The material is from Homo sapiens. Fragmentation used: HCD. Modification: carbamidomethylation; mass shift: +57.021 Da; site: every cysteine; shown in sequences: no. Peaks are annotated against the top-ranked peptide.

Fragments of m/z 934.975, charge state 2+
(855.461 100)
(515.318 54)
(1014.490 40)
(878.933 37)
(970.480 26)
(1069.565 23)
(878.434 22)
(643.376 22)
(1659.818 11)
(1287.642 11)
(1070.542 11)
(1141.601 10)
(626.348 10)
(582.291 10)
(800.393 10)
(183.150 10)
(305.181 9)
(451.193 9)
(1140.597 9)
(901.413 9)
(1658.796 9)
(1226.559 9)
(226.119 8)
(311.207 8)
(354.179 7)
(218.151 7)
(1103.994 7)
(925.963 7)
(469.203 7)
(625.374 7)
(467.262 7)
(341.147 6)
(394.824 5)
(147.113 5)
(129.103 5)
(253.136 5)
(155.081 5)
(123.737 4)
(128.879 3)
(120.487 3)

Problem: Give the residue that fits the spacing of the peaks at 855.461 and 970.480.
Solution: A difference of 115.019 is observed; it matches aspartate (D), residue mass 115.027.

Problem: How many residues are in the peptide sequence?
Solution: Residues: 19.

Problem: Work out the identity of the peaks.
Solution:
147.113,y(1) +K
218.151,y(2) +A
305.181,y(3) +S
515.318,y(5) +PL
643.376,y(6) +Q
855.461,y(8) +PD
970.480,y(9) +D
1069.565,y(10) +V
1140.597,y(11) +A
1287.642,y(12) +F
1658.796,y(17)
878.434,y(18)²⁺ +P
467.262,b(6)
582.291,b(7) +D
800.393,b(9) +FA
1014.490,b(11) +VD
1226.559,b(13) +PD
129.103,y(1)-H2O
625.374,y(6)-H2O
626.348,y(6)-NH3
183.150,a(2)
925.963,p-H2O²⁺
155.081,PG internal
226.119,QP internal
341.147,PDQ internal
354.179,PGAGA internal
469.203,PGAGAD internal
878.933,y(18)²⁺ iso1
1141.601,y(11) iso1

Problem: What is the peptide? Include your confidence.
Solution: LPGAGADFAVDPDQPLSAK (almost certain, 99%)